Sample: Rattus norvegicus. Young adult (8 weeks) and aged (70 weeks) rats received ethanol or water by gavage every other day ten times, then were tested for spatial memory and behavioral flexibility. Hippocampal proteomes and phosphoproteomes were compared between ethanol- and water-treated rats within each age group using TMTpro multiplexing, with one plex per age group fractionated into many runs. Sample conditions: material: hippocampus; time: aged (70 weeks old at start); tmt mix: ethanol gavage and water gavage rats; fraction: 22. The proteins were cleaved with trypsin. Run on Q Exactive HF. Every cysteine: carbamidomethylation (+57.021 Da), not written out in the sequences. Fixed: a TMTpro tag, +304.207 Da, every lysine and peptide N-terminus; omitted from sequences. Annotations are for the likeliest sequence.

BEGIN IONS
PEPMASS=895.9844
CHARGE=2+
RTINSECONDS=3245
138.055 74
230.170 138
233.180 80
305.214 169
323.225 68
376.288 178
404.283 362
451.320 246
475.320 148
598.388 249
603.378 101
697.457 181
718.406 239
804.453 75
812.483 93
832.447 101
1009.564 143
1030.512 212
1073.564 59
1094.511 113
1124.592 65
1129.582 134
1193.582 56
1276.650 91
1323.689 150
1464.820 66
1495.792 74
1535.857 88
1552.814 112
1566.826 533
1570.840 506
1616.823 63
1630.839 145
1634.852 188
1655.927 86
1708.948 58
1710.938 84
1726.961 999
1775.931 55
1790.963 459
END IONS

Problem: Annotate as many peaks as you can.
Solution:
mz,ion
451.320,y(1) +K
598.388,y(2) +F
697.457,y(3) +V
812.483,y(4) +D
1073.564,y(6) +NM(ox)
404.283,b(1) +V
475.320,b(2) +A
603.378,b(3) +Q
718.406,b(4) +D
832.447,b(5) +N
1094.511,b(7) +M(ox)D
1193.582,b(8) +V
1009.564,y(6)-CH4SO
1124.592,y(7)-CH4SO
1323.689,y(9)-CH4SO
1030.512,b(7)-CH4SO
1129.582,b(8)-CH4SO
1276.650,b(9)-CH4SO
376.288,a(1)
804.453,a(5)
1790.963,precursor
305.214,tag ion

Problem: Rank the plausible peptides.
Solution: VAQDNM(ox)DVFK, near certain, 99%

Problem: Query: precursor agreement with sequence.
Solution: Referenced to the computed m/z of 895.9838, the error is +0.7 ppm.

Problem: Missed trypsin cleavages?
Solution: It has none.

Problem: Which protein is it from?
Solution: Catenin alpha-2 (Ctnna2, A0ABK0LFY4), residues 490 to 499.